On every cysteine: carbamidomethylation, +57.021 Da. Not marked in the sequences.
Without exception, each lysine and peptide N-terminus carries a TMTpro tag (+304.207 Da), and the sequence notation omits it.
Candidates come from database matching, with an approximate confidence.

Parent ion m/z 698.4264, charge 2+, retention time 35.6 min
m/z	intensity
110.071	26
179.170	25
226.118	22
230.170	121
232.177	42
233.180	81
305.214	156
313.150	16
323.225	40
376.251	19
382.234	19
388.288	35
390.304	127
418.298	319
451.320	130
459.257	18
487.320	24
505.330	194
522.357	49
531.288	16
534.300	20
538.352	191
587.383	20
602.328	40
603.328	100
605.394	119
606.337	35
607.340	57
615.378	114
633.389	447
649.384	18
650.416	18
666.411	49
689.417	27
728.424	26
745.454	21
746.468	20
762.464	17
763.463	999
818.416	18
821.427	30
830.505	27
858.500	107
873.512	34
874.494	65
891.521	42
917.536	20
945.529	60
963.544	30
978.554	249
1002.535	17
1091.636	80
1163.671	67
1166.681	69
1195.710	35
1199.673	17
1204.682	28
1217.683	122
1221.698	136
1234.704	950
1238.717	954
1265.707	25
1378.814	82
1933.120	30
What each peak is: y1 +K at 451.32, y2 +S at 538.35, y3 +Q at 666.41, y4 +P at 763.46, y4++ at 382.23, y5 +Q at 891.52, y6 +S at 978.55, b1 +L at 418.30, b2 +S at 505.33, b3 +Q at 633.39, b5 +PQ at 858.50, b6 +S at 945.53, y3-NH3 at 649.38, y4-H2O at 745.45, y5-H2O at 873.51, y5-NH3 at 874.49, b2-H2O at 487.32, b3-H2O at 615.38, a1 at 390.30, a3 at 605.39, a5 at 830.51, a6 at 917.54, parent-H2O++ at 689.42, int(QP) at 226.12, int(SQP) at 313.15, intact tag at 305.21
Candidate: LSQPQSK [0.99]
Modified residues: only the fixed ones | Calculated mass: 1394.8379 Da | Matched intensity: 51% | Bond coverage: 6 of 6 | From protein: NFKB inhibitor interacting Ras-like 1 (Nkiras1, A0A8I6APQ3) | Position in protein: 284-290 | Residues whose order the peaks leave open: none

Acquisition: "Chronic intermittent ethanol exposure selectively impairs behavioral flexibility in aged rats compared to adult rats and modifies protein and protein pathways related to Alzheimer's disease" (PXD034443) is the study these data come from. Sample origin: Rattus norvegicus. The sample: material: hippocampus; time: aged (70 weeks old at start); tmt mix: ethanol gavage and water gavage rats; fraction: 10. enzyme=trypsin. The spectra were recorded on Q Exactive HF.